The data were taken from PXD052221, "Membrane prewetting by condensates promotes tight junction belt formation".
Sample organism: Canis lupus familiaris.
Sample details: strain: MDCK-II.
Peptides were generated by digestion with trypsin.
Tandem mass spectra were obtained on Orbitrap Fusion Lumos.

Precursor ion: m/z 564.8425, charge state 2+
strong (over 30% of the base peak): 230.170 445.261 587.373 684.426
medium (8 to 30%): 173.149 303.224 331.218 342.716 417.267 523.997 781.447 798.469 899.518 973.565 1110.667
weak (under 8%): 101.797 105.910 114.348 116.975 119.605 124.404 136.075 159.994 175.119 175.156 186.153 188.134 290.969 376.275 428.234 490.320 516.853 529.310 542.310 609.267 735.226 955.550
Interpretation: [TMT6plex]-TNPPGGK[TMT6plex] - fairly confident, 90%
Modified residues: a TMT 6/10/11-plex tag on the N-terminus and a TMT 6/10/11-plex tag on K7
Formula: C44[13C]8H87N11[15N]2O14
Theoretical neutral mass: 1127.6705 Da
Share of listed intensity explained: 70%
Bond coverage: 5 of 6
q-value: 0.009
Observed mass: 1127.670 Da
Residues whose order the peaks leave open: none
Peak assignments: y_5 at 684.426, b_2 at 445.261, tag ion at 230.170, y_4 at 587.373, b_1 at 331.218, y_6 at 798.469, y_5(2+) at 342.716, y_6-NH3 at 781.447, a_2 at 417.267, a_1 at 303.224, y_3 at 490.320, y_1 at 376.275, b_3 at 542.310, b_2-NH3 at 428.234